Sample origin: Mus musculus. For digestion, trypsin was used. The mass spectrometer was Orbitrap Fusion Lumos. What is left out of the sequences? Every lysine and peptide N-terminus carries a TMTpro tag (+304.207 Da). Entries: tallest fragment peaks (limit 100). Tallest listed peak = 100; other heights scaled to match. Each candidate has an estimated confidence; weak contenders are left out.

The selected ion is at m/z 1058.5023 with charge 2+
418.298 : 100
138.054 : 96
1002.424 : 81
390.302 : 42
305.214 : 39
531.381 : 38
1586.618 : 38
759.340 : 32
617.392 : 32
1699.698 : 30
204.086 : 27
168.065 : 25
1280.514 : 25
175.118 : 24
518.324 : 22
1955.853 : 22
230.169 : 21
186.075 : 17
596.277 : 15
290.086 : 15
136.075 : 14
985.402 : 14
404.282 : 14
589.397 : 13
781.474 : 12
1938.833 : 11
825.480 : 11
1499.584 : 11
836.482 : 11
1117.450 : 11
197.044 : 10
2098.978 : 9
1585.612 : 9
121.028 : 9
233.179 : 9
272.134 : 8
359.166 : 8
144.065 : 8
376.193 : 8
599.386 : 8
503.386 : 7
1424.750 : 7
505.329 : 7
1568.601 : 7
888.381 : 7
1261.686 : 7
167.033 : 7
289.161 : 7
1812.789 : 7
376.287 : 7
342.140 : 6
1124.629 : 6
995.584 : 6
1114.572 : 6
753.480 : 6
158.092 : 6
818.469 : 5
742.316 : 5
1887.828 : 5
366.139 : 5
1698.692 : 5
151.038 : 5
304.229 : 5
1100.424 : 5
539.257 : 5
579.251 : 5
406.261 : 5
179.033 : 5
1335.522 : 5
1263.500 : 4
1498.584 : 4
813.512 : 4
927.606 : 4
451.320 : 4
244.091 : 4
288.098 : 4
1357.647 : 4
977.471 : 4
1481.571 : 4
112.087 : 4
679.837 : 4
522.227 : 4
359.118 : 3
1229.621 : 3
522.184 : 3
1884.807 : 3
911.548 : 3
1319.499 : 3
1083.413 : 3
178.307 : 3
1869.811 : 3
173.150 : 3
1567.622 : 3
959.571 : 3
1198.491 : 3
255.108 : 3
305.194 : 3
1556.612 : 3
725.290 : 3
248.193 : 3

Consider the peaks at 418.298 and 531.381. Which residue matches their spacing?
Here the gap is 113.083, a match for leucine or isoleucine (L/I) with its residue mass of 113.084.

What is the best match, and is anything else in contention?
LISW[Dioxidation]YDNEYGYSNR
Certainty: 0.90

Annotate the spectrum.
[(175.12, "y1+"), (289.16, "y2+"), (376.19, "y3+"), (539.26, "y4+"), (596.28, "y5+"), (759.34, "y6+"), (888.38, "y7+"), (1002.42, "y8+"), (1117.45, "y9+"), (1280.51, "y10+"), (1498.58, "y11+"), (1585.61, "y12+"), (1698.69, "y13+"), (418.30, "b1+"), (531.38, "b2+"), (836.48, "b4+"), (1114.57, "b6+"), (1357.65, "b8+"), (158.09, "y1-NH3+"), (272.13, "y2-NH3+"), (359.17, "y3-NH3+"), (522.23, "y4-NH3+"), (579.25, "y5-NH3+"), (742.32, "y6-NH3+"), (985.40, "y8-NH3+"), (1100.42, "y9-NH3+"), (1568.60, "y12-NH3+"), (818.47, "b4-H2O+"), (390.30, "a1+"), (503.39, "a2+"), (244.09, "int. NE"), (359.12, "int. DNE"), (522.18, "int. YDNE"), (112.09, "immonium R-NH3"), (136.08, "immonium Y"), (305.21, "intact tag")]

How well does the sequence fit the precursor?
The expected m/z is 1058.5008, making the error +1.4 ppm.

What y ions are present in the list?
y1, y2, y3, y4, y5, y6, y7, y8, y9, y10, y11, y12 and y13.